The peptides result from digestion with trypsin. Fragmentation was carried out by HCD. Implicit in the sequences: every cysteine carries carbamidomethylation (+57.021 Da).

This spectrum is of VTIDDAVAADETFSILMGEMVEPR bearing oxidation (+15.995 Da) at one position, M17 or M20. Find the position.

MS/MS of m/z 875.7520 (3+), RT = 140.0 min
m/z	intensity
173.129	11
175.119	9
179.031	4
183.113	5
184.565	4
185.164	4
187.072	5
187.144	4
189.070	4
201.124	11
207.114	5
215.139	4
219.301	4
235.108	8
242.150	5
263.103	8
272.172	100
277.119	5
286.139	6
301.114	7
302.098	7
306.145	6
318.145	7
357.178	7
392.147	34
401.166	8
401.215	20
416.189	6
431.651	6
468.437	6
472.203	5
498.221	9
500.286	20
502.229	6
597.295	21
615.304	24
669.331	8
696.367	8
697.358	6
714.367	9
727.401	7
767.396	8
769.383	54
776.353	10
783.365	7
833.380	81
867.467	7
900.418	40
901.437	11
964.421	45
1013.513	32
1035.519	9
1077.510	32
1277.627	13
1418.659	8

The modification is assigned to M20: VTIDDAVAADETFSILMGEM[Oxidation]VEPR. With the modification on M20 there is a fit to y6 at 776.353 and y7 at 833.380; with it on M17 there is not.

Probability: 99%
Assignments: [(175.119, "y1"), (272.172, "y2"), (401.215, "y3"), (500.286, "y4"), (776.353, "y6"), (833.380, "y7"), (964.421, "y8"), (1077.510, "y9"), (1277.627, "y11"), (201.124, "b2"), (615.304, "b6"), (714.367, "b7"), (769.383, "y7-CH4SO"), (1013.513, "y9-CH4SO"), (183.113, "b2-H2O"), (597.295, "b6-H2O"), (696.367, "b7-H2O"), (767.396, "b8-H2O"), (173.129, "a2"), (187.072, "int. DA"), (187.144, "int. TI-CO"), (189.070, "int. MG"), (207.114, "int. FS-CO"), (215.139, "int. TI"), (235.108, "int. FS"), (242.150, "int. AVA"), (286.139, "int. DAV"), (302.098, "int. DDA"), (357.178, "int. DAVA"), (401.166, "int. DDAV")]